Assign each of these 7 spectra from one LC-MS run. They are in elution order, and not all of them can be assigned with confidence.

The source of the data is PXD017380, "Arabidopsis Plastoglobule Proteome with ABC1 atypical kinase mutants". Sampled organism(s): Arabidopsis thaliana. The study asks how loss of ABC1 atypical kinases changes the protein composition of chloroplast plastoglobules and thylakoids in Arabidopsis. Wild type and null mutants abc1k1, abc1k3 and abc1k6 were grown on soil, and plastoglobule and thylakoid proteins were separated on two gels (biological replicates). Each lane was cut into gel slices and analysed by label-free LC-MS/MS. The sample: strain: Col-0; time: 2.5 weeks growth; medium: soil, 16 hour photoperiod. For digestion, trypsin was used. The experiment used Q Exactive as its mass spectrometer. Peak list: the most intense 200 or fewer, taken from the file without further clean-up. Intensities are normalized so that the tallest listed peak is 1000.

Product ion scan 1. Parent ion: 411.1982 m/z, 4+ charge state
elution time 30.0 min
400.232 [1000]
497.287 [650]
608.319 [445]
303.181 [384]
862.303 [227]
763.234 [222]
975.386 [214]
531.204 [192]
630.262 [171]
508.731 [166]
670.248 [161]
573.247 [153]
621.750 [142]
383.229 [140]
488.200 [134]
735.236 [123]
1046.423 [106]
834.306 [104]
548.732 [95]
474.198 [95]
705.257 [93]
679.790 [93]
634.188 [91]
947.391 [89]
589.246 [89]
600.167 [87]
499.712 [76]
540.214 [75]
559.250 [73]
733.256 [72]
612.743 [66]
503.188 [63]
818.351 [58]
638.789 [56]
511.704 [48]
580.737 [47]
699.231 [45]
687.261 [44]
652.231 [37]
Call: VALVYGQM[Oxidation]NEPPGAR + an aluminium ion in place of three protons (+23.958 Da) (site open) (prob. 0.40)
Observed mass: 1640.764 Da
Assigned peaks: y3+ 303.181; y4+ 400.232; y5+ 497.287; y10++ 548.732; y11++ 630.262; y12++ 679.790; y9-NH3++ 511.704; y10-NH3++ 540.214; y11-NH3++ 621.750

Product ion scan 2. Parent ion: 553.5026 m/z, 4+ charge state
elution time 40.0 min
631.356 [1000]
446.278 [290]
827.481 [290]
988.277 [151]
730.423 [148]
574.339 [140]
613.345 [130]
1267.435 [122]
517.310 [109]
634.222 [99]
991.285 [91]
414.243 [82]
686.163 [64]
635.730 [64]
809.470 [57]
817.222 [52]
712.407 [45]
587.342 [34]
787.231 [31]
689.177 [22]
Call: GM[Oxidation]DVVDMGNPLSVPVGGATLGR, carrying an iron(III) ion in place of three protons (+52.911 Da) at an undetermined site (prob. 0.30); or GMDVVDM[Oxidation]GNPLSVPVGGATLGR plus an iron(III) ion in place of three protons (+52.911 Da), site not determined (prob. 0.10)
Same sequence; the site is what is uncertain.
Observed mass: 2209.981 Da
Assigned peaks (top candidate): y4+ 446.278; y5+ 517.310; y6+ 574.339; y7+ 631.356; y8+ 730.423; y9+ 827.481; y9++ 414.243; b6+ 686.163; b7+ 817.222; b9+ 988.277; y7-H2O+ 613.345; y8-H2O+ 712.407; y9-H2O+ 809.470; b12-H2O+ 1267.435

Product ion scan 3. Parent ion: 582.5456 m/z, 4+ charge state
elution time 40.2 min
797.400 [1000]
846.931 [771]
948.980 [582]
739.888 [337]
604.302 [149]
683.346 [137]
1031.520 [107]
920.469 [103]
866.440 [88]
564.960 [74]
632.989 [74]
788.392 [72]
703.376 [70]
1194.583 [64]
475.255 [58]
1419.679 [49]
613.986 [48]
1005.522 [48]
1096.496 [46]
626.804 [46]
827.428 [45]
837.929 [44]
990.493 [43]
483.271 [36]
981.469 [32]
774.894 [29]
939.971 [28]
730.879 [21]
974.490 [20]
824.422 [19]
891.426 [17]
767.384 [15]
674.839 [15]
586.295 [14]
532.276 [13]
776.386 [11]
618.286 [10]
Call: ESTLGFVDLLRDDYVEK[Carbamidomethyl]DR (prob. 0.65); or ESTLGFVDLLRDDYVEKD[Carbamidomethyl]R (prob. 0.05)
Same sequence; the site is what is uncertain.
Observed mass: 2326.153 Da
Assigned peaks (top candidate): y4+ 604.302; y5+ 703.376; y6+ 866.440; y7+ 981.469; y8+ 1096.496; y9++ 626.804; y10++ 683.346; y11++ 739.888; y12++ 797.400; y13++ 846.931; y13+++ 564.960; y14++ 920.469; y14+++ 613.986; y15++ 948.980; y15+++ 632.989; y16++ 1005.522; y4-H2O+ 586.295; y9-NH3++ 618.286; y10-NH3++ 674.839; y11-H2O++ 730.879; y12-H2O++ 788.392; y13-H2O++ 837.929; y15-H2O++ 939.971; prec+++ 776.386; int. FVDL 475.255

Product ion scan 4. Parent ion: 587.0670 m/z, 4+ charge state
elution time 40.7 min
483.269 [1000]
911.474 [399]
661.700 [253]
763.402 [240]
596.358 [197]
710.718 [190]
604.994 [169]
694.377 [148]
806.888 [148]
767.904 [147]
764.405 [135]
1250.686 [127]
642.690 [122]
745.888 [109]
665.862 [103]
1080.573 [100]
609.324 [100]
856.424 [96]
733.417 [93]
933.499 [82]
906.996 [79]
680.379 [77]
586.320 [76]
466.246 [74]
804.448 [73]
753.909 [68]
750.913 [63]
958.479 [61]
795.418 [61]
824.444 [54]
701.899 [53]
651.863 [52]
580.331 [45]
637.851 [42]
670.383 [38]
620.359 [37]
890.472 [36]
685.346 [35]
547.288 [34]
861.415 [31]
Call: TNFGIGH[Oxidation]SIKDLLEAHIPPGGR (prob. 0.70)
Observed mass: 2344.239 Da
Assigned peaks: y5+ 483.269; y6+ 596.358; y7+ 733.417; y8+ 804.448; y9+ 933.499; y11++ 580.331; y12++ 637.851; y13++ 701.899; y17++ 906.996; y17+++ 604.994; y18+++ 642.690; y19+++ 661.700; y20+++ 710.718; y5-NH3+ 466.246

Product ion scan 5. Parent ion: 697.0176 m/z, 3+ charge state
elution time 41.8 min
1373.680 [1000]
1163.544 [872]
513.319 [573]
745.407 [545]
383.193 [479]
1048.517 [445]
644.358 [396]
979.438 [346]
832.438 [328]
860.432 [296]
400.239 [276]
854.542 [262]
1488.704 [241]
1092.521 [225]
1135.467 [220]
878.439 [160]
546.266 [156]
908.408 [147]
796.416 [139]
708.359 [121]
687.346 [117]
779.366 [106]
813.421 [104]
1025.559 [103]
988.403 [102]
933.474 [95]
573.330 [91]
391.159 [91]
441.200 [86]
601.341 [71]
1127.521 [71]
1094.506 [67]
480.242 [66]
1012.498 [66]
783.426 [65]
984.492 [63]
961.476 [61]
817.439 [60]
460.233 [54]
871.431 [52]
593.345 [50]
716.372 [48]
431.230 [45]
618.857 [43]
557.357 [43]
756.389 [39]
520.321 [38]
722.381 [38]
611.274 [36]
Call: GIYPAVDPLDSTS[Formyl]TMLQPR (prob. 0.40); or GIYPAVDPLDS[Formyl]TSTMLQPR (prob. 0.25); or GIYPAVDPLDST[Formyl]STMLQPR (prob. 0.20)
Same sequence; the site is what is uncertain.
Organism: Arabidopsis thaliana
Observed mass: 2088.031 Da
Assigned peaks (top candidate): y3+ 400.239; y4+ 513.319; y5+ 644.358; y6+ 745.407; y7+ 860.432; y8+ 961.476; y9+ 1048.517; y10+ 1163.544; y12+ 1373.680; y12++ 687.346; y13+ 1488.704; y16++ 878.439; b4+ 431.230; b6+ 601.341; b7+ 716.372; b8+ 813.421; int. PAVD 383.193; int. DPLD 441.200

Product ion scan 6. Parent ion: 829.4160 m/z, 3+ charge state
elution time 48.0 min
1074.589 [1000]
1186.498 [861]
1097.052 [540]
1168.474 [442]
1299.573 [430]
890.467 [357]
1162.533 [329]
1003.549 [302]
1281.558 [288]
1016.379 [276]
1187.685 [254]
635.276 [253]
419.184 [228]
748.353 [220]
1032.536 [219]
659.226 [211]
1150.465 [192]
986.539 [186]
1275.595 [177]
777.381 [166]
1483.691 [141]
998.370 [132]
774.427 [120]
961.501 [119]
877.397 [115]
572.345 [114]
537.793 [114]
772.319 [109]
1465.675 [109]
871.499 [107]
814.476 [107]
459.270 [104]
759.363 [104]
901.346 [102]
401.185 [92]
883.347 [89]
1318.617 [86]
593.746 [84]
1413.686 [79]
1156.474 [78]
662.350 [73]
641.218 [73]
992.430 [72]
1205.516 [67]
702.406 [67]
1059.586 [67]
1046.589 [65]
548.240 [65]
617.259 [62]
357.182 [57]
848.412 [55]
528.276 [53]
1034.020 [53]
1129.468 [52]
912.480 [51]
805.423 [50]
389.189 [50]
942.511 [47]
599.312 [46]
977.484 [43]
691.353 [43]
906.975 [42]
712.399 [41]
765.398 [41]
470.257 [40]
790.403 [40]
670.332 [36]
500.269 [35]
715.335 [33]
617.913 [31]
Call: YKELQDIIAILGLDELSEEDR with an aluminium ion in place of three protons (+23.958 Da) (unlocalised) (prob. 0.90)
Organism: Arabidopsis thaliana
Observed mass: 2485.226 Da
Assigned peaks: y3+ 419.184; y4+ 548.240; y5+ 635.276; y6+ 748.353; y7+ 877.397; y8+ 1016.379; y9+ 1129.468; y10+ 1186.498; y10++ 593.746; y11+ 1299.573; y13+ 1483.691; b5+ 662.350; b6+ 777.381; b6++ 389.189; b7+ 890.467; b8+ 1003.549; b9+ 1074.589; b9++ 537.793; b10+ 1187.685; b14++ 805.423; y3-H2O+ 401.185; y5-H2O+ 617.259; y8-H2O+ 998.370; y10-H2O+ 1168.474; y11-H2O+ 1281.558; y13-H2O+ 1465.675; b6-H2O+ 759.363; b8-NH3+ 986.539; b17-NH3++ 961.501; a9+ 1046.589

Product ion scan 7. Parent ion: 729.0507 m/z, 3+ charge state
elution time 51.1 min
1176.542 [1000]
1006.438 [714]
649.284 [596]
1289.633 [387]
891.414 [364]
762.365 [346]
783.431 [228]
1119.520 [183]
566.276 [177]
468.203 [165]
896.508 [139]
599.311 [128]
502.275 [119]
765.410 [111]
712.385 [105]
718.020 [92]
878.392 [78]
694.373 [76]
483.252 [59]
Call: ELQDIIAILGLDELSE[Methyl]EDR (prob. 0.30); or ELQDIIAILGLDELSEE[Methyl]DR (prob. 0.30); or ELQDIIAILGLDELSEED[Methyl]R (prob. 0.25)
Same sequence; the site is what is uncertain.
Organism: Arabidopsis thaliana
Observed mass: 2184.130 Da
Assigned peaks (top candidate): y5+ 649.284; y6+ 762.365; y7+ 891.414; y8+ 1006.438; y9+ 1119.520; y10+ 1176.542; y11+ 1289.633; b5+ 599.311; b6+ 712.385; b7+ 783.431; b8+ 896.508; b4-H2O+ 468.203; b6-H2O+ 694.373; b7-H2O+ 765.410